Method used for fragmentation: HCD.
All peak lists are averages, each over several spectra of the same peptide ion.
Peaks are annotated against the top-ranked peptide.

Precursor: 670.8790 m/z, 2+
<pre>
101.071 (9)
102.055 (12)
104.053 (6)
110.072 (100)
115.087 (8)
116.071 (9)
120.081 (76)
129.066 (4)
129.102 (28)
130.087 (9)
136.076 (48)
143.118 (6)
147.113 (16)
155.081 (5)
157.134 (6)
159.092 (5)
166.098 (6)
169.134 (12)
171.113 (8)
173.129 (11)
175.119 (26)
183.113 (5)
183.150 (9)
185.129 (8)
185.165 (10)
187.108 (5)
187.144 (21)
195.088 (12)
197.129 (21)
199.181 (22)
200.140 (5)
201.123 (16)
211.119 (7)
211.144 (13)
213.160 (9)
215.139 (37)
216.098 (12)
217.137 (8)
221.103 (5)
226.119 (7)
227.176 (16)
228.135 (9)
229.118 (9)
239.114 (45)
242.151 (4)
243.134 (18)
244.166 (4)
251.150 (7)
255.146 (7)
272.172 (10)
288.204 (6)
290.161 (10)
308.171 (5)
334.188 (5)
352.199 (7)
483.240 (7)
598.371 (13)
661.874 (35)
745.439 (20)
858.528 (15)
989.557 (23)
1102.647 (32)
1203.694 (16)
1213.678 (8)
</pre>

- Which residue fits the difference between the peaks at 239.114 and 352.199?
  Taking the difference yields 113.085, in agreement with leucine or isoleucine (L/I), residue mass 113.084.

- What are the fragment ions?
  175.119 is y1; 272.172 is y2; 598.371 is y6; 745.439 is y7; 858.528 is y8; 989.557 is y9; 1102.647 is y10; 1203.694 is y11; 239.114 is b2; 352.199 is b3; 483.240 is b4; 255.146 is y2-NH3; 221.103 is b2-H2O; 334.188 is b3-H2O; 211.119 is a2; 661.874 is prec-H2O++; 143.118 is internal GI-CO; 169.134 is internal VP-CO; 171.113 is internal GI; 185.165 is internal IV-CO; 187.144 is internal TL-CO; 197.129 is internal VP; 213.160 is internal IV; 215.139 is internal TL; 228.135 is internal GGI; 104.053 is imm(M); 110.072 is imm(H); 120.081 is imm(F)

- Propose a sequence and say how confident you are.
  - HTLMLFGGIVPR | confident